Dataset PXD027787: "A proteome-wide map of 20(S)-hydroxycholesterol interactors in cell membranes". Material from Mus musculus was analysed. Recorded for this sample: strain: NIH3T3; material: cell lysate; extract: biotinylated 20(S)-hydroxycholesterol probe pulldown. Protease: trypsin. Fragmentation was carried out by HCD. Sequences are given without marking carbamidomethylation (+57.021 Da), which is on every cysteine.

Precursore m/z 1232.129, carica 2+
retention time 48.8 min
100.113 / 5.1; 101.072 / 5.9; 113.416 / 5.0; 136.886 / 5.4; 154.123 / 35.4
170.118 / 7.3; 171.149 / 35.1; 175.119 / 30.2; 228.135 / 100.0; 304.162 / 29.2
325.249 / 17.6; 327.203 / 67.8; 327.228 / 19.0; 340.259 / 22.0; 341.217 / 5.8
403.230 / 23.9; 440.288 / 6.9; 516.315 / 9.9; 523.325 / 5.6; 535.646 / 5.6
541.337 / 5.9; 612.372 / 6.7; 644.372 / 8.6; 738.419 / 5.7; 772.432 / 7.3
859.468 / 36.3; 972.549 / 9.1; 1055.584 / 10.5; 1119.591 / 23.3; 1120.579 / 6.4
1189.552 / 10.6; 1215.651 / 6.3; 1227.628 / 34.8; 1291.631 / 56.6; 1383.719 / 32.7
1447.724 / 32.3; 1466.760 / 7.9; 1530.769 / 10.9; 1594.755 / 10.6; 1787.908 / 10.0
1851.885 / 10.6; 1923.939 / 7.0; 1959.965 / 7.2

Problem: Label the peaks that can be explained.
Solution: y1 +R at 175.119 | y2 +E at 304.162 | y3 +V at 403.230 | y4 +L at 516.315 | y5 +Q at 644.372 | y6 +Q at 772.432 | y7 +S at 859.468 | y8 +I at 972.549 | y9 +M[Oxidation] at 1119.591 | y11 +GD at 1291.631 | y13 +GV at 1447.724 | y14 +M[Oxidation] at 1594.755 | y17 +GSL at 1851.885 | b2 +VQ at 228.135 | b3 +V at 327.203 | b4 +L at 440.288 | b5 +T at 541.337 | b6 +A at 612.372 | y9-CH4SO at 1055.584 | y11-CH4SO at 1227.628 | y13-CH4SO at 1383.719 | y14-CH4SO at 1530.769 | y17-CH4SO at 1787.908 | b5-H2O at 523.325 | b8-H2O at 738.419 | int(QVL) at 341.217 | imm. Q at 101.072

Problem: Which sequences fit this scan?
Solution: VQVLTAGSLM[Oxidation]GVGDM[Oxidation]ISQQLVER
Confidence: confident

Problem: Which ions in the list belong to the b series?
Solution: b2, b3, b4, b5 and b6.

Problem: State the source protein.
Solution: Mitochondrial inner membrane protein Mpv17 (Mpv17, P19258), residues 18 to 40.